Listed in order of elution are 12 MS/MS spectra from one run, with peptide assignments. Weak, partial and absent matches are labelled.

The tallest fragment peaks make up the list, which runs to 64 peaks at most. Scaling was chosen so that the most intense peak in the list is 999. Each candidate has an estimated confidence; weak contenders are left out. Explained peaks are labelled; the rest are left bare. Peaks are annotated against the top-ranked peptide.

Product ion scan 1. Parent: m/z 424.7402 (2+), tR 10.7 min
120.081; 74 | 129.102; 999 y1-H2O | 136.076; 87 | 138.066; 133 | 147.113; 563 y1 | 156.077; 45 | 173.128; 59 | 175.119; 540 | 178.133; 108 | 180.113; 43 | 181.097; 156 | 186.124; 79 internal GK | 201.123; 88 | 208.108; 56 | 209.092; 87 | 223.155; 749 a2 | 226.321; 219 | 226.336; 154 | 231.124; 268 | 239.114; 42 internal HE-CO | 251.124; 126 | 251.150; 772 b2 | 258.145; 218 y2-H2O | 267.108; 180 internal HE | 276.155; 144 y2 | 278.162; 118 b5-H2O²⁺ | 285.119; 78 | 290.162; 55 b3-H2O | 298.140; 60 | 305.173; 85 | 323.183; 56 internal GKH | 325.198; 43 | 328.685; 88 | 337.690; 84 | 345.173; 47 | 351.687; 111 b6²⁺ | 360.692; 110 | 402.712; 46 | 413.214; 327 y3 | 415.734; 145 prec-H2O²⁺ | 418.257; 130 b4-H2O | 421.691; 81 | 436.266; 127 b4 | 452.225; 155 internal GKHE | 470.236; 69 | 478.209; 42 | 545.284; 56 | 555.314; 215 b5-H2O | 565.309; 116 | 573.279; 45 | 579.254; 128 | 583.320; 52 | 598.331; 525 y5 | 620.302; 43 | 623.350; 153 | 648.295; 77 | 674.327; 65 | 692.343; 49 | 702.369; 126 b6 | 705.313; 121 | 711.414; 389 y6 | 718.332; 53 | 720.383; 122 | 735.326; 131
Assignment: HLGKHEK
How sure: fairly high, 95%

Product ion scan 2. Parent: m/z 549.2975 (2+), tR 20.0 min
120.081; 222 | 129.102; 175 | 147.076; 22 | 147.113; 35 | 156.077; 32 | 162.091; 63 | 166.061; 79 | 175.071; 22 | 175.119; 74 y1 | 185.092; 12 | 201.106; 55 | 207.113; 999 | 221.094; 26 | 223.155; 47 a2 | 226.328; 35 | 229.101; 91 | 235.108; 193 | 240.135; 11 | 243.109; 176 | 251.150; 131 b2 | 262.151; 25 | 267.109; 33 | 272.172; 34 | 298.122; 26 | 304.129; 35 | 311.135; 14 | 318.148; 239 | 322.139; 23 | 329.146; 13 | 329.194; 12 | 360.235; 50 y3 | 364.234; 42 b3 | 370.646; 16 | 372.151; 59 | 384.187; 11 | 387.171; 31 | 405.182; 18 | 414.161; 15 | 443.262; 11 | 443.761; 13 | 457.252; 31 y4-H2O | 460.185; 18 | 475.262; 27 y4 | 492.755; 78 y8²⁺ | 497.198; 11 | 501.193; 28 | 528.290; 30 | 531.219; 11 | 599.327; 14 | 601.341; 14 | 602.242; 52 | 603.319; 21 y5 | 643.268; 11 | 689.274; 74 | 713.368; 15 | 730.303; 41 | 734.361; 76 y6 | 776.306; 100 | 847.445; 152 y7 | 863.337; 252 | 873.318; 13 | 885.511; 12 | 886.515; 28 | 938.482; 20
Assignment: IHLMQN[+0.9840]GKR
How sure: fairly high, 95%

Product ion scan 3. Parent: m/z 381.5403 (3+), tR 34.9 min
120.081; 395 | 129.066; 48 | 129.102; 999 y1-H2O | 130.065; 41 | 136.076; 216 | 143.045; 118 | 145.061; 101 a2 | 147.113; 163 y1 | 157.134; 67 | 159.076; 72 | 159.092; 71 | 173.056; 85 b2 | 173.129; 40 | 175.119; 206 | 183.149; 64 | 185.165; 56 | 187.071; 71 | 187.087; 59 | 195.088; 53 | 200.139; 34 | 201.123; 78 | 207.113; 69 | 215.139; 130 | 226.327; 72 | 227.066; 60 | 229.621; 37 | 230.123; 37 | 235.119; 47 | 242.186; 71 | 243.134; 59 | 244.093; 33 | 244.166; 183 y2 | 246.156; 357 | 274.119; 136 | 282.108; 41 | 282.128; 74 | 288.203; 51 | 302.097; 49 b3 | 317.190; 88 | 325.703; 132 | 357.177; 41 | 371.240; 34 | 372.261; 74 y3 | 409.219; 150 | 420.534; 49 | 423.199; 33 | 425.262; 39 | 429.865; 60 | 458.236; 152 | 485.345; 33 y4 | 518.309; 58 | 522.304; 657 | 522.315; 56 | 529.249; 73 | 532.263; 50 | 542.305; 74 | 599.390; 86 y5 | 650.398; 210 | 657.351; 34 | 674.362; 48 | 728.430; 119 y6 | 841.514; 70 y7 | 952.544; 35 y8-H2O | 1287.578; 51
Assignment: N[+0.9840]GELENIKPK
How sure: fairly high, 90%

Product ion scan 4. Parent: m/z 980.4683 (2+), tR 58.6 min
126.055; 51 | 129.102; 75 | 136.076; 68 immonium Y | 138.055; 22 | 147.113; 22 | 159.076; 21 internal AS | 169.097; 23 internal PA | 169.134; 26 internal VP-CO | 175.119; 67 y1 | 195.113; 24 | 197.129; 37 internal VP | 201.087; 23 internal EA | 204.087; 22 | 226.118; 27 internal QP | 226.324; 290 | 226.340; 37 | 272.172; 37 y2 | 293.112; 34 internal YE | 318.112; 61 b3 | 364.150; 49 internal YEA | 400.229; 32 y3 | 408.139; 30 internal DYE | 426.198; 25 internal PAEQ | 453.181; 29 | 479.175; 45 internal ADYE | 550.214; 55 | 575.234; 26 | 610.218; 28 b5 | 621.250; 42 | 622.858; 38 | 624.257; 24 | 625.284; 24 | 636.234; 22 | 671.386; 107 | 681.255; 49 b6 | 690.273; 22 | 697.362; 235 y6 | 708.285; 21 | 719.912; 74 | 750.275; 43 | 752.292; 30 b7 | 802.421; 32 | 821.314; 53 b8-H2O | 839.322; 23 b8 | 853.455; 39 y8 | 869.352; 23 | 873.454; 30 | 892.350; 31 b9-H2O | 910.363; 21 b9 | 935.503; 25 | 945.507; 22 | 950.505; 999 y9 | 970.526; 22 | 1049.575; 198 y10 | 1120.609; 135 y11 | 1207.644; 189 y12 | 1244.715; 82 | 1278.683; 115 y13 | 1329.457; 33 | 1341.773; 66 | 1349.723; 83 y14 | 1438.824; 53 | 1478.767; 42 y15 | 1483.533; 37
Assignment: MADYEAASAVPGVPAEQPR with an M+1 precursor
How sure: high, 99%

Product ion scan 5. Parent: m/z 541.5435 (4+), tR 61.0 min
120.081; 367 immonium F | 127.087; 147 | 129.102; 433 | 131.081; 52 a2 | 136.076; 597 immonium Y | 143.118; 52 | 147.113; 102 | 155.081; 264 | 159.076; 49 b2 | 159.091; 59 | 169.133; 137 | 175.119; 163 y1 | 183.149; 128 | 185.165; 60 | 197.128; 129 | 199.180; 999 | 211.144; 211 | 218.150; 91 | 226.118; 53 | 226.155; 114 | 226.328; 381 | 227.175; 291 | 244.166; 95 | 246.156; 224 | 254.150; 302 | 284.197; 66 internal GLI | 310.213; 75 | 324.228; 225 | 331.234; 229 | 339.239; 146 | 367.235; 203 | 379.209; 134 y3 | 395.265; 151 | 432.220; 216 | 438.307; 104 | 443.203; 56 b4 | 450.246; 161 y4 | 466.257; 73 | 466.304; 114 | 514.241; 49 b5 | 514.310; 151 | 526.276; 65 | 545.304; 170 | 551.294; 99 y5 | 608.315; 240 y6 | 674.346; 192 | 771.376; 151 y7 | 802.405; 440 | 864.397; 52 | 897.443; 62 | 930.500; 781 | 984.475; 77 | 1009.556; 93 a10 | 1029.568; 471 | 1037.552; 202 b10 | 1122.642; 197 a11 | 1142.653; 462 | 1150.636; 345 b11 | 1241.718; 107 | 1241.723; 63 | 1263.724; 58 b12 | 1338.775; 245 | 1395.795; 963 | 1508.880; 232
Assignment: SAFHAKPQGLILQYGTAGFR with an M+1 precursor
How sure: high, 99%

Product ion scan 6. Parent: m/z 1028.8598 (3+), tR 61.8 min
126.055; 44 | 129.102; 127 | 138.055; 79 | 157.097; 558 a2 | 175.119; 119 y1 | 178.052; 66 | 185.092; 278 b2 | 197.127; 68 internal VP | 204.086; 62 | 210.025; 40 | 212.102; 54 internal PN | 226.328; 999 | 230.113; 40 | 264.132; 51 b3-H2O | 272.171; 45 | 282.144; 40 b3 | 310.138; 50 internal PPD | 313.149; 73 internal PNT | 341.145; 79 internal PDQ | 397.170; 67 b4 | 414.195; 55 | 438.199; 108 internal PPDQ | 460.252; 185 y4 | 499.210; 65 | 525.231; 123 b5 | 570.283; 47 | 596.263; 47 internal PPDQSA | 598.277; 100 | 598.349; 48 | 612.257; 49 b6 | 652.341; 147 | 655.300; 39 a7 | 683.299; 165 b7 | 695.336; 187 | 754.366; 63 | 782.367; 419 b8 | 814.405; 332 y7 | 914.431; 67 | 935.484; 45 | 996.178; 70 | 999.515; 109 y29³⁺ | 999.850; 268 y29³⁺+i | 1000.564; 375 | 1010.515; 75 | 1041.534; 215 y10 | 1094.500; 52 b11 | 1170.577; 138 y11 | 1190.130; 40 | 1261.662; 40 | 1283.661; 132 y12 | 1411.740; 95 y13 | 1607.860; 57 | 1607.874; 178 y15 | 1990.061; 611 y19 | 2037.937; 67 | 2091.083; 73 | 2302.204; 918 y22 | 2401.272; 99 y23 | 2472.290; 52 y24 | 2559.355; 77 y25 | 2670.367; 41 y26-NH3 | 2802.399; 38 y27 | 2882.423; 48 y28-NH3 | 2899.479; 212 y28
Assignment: SPPDQSAVPNTPPSTPVKLEGGLPQEPTSR with an M+1 precursor
How sure: high, 99%

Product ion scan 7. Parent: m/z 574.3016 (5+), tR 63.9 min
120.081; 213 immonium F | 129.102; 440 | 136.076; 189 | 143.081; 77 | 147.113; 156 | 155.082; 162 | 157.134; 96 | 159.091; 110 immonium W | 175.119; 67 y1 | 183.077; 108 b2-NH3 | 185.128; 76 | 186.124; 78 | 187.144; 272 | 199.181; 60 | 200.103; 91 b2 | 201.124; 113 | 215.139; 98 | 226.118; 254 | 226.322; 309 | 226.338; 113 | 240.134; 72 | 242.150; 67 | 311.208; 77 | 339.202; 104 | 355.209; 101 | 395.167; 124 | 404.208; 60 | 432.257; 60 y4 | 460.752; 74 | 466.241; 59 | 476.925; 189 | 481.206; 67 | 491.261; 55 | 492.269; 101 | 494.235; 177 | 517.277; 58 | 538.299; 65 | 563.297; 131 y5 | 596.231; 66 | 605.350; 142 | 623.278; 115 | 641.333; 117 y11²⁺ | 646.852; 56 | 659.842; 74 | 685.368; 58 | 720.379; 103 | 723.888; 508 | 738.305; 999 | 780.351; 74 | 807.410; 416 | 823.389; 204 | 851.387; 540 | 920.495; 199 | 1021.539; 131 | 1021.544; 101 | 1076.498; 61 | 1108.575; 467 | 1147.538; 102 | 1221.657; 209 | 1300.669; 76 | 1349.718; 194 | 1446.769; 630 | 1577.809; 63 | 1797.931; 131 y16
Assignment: AQQEAWVEKPSFGKPLEEHLMISGR
How sure: medium, 75%

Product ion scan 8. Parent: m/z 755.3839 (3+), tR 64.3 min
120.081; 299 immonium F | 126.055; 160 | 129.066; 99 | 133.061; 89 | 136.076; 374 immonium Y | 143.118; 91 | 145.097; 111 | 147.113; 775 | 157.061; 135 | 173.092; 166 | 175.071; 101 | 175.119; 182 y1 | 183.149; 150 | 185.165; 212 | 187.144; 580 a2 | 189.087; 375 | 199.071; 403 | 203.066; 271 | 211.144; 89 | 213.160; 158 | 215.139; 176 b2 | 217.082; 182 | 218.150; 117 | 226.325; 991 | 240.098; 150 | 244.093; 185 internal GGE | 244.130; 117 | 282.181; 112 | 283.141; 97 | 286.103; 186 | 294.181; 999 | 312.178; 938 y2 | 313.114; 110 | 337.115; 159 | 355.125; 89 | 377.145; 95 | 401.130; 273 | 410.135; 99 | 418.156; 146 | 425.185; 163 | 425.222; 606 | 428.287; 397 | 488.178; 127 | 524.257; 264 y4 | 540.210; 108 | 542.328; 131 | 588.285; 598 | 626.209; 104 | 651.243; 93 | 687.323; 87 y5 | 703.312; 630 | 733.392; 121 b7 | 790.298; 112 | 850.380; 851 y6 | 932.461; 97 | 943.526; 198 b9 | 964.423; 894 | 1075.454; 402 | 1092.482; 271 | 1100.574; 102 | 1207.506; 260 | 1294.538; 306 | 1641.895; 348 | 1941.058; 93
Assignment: TLGGEKFPLIEQTYYPN[+0.9840]HR
How sure: fairly high, 90%

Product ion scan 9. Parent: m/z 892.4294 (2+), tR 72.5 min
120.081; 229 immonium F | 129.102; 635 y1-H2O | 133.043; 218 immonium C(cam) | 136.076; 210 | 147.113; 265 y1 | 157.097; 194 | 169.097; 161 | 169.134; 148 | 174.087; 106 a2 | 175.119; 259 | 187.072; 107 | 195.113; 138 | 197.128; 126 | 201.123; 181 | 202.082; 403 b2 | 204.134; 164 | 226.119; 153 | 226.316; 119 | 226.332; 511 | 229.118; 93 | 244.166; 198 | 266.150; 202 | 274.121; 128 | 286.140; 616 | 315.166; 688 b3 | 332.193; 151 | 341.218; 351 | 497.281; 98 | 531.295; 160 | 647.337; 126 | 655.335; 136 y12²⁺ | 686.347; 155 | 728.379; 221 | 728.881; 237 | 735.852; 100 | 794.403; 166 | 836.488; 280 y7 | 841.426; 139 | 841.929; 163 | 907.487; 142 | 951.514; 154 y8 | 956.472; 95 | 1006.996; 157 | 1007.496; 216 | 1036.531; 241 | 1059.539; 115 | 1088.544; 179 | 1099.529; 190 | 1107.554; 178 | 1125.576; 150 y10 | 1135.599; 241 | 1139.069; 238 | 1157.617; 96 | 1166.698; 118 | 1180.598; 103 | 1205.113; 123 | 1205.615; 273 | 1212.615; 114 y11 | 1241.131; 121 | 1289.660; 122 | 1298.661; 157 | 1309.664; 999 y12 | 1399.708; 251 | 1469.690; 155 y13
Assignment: NSLC[+57.0215]PSSSN[+0.9840]SFTQLLK
How sure: high, 98%

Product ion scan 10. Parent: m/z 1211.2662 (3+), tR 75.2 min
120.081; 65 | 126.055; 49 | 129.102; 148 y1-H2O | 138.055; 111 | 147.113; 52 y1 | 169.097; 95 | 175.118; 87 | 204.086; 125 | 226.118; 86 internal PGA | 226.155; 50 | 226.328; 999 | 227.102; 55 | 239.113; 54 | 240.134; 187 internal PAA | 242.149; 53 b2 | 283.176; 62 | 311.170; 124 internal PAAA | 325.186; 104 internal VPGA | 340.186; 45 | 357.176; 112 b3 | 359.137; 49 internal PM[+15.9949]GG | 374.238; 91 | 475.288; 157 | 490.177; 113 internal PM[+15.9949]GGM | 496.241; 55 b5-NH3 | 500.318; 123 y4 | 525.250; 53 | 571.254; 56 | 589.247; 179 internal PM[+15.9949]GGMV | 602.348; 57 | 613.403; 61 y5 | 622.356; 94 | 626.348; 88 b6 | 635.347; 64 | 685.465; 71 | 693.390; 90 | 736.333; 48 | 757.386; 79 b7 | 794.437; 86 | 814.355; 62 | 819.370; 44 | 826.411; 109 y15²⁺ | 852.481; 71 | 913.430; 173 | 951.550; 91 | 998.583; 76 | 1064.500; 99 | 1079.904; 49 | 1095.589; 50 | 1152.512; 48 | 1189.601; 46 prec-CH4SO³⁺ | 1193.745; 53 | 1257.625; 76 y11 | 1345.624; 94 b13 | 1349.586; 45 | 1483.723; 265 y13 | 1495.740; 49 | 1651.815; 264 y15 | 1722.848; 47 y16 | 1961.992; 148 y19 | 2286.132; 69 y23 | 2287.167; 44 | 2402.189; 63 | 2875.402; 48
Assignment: IQDVGLMPM[+15.9949]GGMVPGAVPAAAPAPEAAEEEDLPKQK with an M+1 precursor
How sure: low, 45%
Other possibilities: IQDVGLMPMGGM[+15.9949]VPGAVPAAAPAPEAAEEEDLPKQK with an M+1 precursor, low, 40%
Too few site-determining ions to place the modification firmly.

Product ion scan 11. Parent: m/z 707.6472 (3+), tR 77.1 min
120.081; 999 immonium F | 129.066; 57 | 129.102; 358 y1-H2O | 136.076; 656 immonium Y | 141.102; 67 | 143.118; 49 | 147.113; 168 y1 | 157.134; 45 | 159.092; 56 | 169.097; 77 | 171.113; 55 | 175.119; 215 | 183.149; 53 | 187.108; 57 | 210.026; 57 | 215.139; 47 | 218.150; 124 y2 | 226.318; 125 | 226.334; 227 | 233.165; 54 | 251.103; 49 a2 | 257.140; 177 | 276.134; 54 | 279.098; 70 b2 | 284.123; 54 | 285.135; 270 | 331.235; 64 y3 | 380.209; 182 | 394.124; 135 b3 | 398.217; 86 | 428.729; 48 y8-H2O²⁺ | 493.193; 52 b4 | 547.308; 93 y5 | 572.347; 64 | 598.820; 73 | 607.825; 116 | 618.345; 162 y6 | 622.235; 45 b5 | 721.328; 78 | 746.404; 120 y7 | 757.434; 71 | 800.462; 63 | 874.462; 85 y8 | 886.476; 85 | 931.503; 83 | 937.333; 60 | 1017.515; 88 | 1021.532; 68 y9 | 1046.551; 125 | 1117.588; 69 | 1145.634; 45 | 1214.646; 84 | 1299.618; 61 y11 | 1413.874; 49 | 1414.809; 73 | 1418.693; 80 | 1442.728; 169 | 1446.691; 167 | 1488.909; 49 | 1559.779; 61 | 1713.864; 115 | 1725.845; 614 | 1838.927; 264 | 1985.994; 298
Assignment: YDDVEEAN[+0.9840]YFQQASELAK
How sure: high, 98%

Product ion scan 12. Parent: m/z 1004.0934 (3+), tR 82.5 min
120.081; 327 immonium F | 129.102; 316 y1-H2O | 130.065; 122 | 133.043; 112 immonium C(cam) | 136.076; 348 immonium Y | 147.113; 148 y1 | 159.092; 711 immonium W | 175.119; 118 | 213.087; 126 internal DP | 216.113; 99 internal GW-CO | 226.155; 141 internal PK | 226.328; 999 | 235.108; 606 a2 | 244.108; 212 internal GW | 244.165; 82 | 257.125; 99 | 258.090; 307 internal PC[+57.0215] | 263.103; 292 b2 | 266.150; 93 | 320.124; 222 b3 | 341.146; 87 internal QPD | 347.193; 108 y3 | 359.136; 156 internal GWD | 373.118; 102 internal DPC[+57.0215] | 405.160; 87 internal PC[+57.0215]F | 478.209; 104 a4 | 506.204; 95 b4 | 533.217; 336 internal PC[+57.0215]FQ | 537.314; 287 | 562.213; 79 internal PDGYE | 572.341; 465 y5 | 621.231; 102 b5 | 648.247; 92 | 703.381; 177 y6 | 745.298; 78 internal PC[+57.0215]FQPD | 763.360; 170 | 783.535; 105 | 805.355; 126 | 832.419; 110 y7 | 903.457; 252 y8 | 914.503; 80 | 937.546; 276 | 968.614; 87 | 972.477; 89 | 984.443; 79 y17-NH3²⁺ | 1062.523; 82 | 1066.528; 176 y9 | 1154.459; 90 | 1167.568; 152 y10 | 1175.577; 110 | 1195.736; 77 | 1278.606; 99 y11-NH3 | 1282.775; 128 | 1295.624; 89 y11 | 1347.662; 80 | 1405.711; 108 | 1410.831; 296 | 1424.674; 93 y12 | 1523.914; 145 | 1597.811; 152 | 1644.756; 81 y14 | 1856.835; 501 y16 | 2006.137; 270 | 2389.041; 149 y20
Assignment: DFGWDPC[+57.0215]FQPDGYEQTYAEMPKAEK with an M+1 precursor
How sure: high, 98%

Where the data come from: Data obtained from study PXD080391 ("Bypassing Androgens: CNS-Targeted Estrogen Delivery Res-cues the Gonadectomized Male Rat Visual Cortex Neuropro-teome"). The sample derives from Rattus norvegicus. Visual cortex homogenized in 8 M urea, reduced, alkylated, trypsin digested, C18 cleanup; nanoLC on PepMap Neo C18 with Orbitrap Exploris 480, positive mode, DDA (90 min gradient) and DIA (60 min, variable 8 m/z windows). Conditions of this sample: strain: Brown Norway; material: visual cortex; treatment: orchiectomy. The digestion used trypsin. Note that the instrument was Orbitrap Exploris 480.